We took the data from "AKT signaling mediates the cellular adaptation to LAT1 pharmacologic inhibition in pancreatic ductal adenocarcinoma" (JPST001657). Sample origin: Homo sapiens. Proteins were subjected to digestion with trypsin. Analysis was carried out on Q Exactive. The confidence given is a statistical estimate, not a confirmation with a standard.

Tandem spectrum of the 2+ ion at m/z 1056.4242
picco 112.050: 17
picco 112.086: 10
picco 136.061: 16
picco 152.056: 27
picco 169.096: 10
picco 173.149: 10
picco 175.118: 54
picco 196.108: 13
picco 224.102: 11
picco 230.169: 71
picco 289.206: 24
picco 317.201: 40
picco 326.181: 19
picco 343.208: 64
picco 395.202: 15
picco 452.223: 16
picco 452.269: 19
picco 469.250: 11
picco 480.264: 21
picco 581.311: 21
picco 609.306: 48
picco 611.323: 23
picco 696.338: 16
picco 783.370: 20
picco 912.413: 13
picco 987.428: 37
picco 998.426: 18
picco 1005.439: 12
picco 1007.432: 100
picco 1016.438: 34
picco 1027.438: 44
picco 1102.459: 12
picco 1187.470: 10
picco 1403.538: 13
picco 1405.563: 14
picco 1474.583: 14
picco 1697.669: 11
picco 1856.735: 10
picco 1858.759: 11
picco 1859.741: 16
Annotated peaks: {"y1": 175.118, "y3": 343.208, "b1": 317.201, "b2": 480.264, "b3": 609.306, "b4": 696.338, "b5": 783.370, "b6": 912.413, "b7": 1027.438, "b8": 1187.470, "b10": 1403.538, "b11": 1474.583, "y3-NH3": 326.181, "y5-H3PO4": 469.250, "y7-H3PO4": 611.323, "y10-H3PO4": 987.428, "y11-H3PO4": 1102.459, "y14-H3PO4": 1405.563, "y16-H3PO4": 1697.669, "a1": 289.206, "a2": 452.269, "a3": 581.311, "parent-H3PO4 2+": 1007.432, "int PA": 169.096, "R-NH3 immonium": 112.086, "whole tag": 230.169}
Possible sequences:
1) (tmt)-SYESSEDC(cam)SEAAGS(ph)PAR: very high, 99%
Formula: C78[13C]4H128N22[15N]O38PS; Monoisotopic mass: 2110.8353 Da; Mass error: -0.7 ppm; Matched intensity: 77%; Cleavages seen: 12 of 16; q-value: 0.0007; Taxon: Homo sapiens